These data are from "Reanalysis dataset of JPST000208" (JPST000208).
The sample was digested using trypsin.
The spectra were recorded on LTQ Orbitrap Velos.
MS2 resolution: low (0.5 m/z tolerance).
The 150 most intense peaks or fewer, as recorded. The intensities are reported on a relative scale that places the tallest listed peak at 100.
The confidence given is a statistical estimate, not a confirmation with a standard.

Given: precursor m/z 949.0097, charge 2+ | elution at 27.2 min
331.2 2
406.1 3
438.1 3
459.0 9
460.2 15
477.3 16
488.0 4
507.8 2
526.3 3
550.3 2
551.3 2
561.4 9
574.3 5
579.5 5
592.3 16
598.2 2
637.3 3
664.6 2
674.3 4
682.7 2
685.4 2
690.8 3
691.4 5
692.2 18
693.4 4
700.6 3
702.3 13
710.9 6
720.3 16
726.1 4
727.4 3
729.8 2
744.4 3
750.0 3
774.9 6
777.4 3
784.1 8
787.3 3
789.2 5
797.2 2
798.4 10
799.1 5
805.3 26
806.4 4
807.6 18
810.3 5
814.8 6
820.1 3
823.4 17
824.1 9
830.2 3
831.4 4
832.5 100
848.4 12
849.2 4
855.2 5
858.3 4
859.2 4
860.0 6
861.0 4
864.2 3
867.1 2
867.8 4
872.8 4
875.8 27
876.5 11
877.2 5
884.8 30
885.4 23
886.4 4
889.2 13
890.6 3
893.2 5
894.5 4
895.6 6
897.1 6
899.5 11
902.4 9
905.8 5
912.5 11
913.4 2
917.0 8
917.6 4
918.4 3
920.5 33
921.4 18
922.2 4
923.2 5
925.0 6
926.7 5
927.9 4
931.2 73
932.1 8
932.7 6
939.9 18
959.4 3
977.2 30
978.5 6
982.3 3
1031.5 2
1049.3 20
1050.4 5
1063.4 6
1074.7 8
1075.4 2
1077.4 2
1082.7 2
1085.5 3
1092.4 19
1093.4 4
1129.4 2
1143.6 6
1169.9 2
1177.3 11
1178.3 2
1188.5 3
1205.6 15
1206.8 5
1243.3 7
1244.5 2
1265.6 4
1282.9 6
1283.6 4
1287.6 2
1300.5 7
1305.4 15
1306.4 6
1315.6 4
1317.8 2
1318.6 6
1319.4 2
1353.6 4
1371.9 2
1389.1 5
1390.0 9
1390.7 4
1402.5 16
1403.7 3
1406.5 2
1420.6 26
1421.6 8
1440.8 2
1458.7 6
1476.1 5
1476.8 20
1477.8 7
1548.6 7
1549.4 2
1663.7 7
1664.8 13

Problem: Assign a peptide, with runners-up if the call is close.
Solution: LGIHSALLDEKKDQDSK [near certain, 99%]

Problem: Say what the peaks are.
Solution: 477.3 y4, 592.3 y5, 720.3 y6, 848.4 y7, 977.2 y8, 1092.4 y9, 1205.6 y10, 1318.6 y11, 1476.8 y13, 807.6 y14(2+), 692.2 b7, 805.3 b8, 920.5 b9, 1049.3 b10, 1177.3 b11, 1305.4 b12, 1420.6 b13, 1548.6 b14, 1663.7 b15, 832.5 b15(2+), 875.8 b16(2+), 459.0 y4-H2O, 1075.4 y9-NH3, 1188.5 y10-NH3, 1300.5 y11-H2O, 1458.7 y13-H2O, 798.4 y14-H2O(2+), 561.4 b6-H2O, 674.3 b7-H2O, 787.3 b8-H2O, 902.4 b9-H2O, 1031.5 b10-H2O, 1287.6 b12-H2O, 1402.5 b13-H2O, 551.3 a6, 939.9 prec-H2O(2+), 693.4 b7 13C, 806.4 b8 13C, 849.2 y7 13C, 921.4 b9 13C, 1050.4 b10 13C, 1093.4 y9 13C, 1178.3 b11 13C, 1206.8 y10 13C, 1306.4 b12 13C, 1421.6 b13 13C, 1477.8 y13 13C

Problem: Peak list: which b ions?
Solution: b7, b8, b9, b10, b11, b12, b13, b14, b15 and b16.

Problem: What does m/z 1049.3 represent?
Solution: The identity of the m/z 1049.3 peak is b10: the first 10 residues (LGIHSALLDE), charge 1+.

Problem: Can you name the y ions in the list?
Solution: y4, y5, y6, y7, y8, y9, y10, y11, y13 and y14.

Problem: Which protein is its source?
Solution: Glutaredoxin-related protein 5, mitochondrial (GLRX5, Q86SX6), residues 141 to 157.